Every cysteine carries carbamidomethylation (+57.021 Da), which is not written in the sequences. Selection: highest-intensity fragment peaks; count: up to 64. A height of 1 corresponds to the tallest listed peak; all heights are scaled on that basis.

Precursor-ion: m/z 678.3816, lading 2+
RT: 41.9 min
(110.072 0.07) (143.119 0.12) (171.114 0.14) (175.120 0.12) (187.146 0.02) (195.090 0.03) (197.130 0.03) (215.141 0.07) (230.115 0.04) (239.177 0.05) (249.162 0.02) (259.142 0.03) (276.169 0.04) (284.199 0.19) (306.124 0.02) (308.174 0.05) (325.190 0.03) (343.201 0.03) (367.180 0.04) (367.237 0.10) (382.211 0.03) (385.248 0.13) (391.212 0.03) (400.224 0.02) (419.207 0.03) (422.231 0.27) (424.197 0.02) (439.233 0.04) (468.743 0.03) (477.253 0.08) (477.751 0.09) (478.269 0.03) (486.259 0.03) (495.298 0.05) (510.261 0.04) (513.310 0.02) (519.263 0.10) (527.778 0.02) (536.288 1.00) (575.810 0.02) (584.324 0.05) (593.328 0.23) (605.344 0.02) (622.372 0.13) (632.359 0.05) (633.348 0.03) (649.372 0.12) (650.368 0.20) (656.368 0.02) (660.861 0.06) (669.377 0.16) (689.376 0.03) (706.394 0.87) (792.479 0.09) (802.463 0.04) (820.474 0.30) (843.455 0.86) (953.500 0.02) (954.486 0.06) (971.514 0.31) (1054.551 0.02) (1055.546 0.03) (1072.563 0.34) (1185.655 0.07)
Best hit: GLLTQHGIPYTR
Estimated probability: 0.99
Could also be: n/a
Modified residues: none | Monoisotopic mass: 1354.7357 Da | Mass error: +9.5 ppm | Protein match: N-acetylglucosamine-1-phosphotransferase subunit gamma (GNPTG, Q9UJJ9) | Protein positions: 261-272 | Protein's organism: Homo sapiens | Precursor neutral mass: 1354.749 Da | Residues the ladder does not order: G1-L2
Peak assignments:
  175.120 y1
  276.169 y2
  439.233 y3
  536.288 y4
  649.372 y5
  706.394 y6
  843.455 y7
  422.231 y7++
  971.514 y8
  486.259 y8++
  1072.563 y9
  1185.655 y10
  593.328 y10++
  171.114 b2
  284.199 b3
  385.248 b4
  513.310 b5
  650.368 b6
  820.474 b8
  259.142 y2-NH3
  519.263 y4-NH3
  953.500 y8-H2O
  954.486 y8-NH3
  477.253 y8-H2O++
  477.751 y8-NH3++
  1054.551 y9-H2O
  1055.546 y9-NH3
  527.778 y9-H2O++
  584.324 y10-H2O++
  367.237 b4-H2O
  495.298 b5-H2O
  632.359 b6-H2O
  689.376 b7-H2O
  802.463 b8-H2O
  143.119 a2
  622.372 a6
  792.479 a8
  669.377 precursor-H2O++
  187.146 int(LT-CO)
  195.090 int(HG)
  197.130 int(LT-H2O)
  215.141 int(LT)
  230.115 int(TQ)
  308.174 int(HGI)
  325.190 int(LTQ-H2O)
  343.201 int(LTQ)
  424.197 int(TQHG)
  110.072 Imm-H

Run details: Source organism: Homo sapiens. Protein cleavage by trypsin. Note that fragmentation was by HCD.